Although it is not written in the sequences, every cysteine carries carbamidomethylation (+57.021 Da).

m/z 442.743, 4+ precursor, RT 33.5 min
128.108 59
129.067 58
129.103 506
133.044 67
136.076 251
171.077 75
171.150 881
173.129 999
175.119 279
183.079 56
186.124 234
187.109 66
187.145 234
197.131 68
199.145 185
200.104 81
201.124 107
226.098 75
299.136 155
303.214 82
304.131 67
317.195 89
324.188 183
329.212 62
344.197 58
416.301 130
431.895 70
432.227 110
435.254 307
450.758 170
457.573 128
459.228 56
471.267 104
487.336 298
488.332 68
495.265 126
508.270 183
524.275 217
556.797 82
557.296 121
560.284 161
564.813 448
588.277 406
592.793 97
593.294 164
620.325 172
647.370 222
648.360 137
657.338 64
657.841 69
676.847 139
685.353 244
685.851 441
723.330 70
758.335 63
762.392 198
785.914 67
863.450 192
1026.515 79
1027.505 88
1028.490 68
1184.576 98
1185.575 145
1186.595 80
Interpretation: VVSIGKGTYTDCAIKR [secure, 99%]
Elemental formula: C76H130N22O24S | Calculated mass: 1766.9349 Da | Backbone bonds with an ion: 11 of 15 | Observed mass: 1766.943 Da | Order not fixed by the main ion series: S3-I4, G5-K6, G7-T8
Peak assignments: 133.044 (C(cam) immonium); 136.076 (Y immonium); 171.150 (a2); 175.119 (y1); 199.145 (b2); 303.214 (y2); 324.188 (y5^2); 344.197 (internal GKGT); 416.301 (y3); 432.227 (y7^2); 487.336 (y4); 495.265 (b10-17^2); 592.793 (y10^2); 647.370 (y5); 676.847 (y12-17^2); 685.353 (y12^2); 762.392 (y6); 863.450 (y7); 1026.515 (y8); 1184.576 (y10)

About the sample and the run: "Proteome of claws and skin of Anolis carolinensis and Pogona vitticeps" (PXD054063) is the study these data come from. Organisms in this study: Anolis carolinensis and Pogona vitticeps. Peptides were produced with trypsin as the protease. These are HCD spectra acquired on Orbitrap Exploris 480.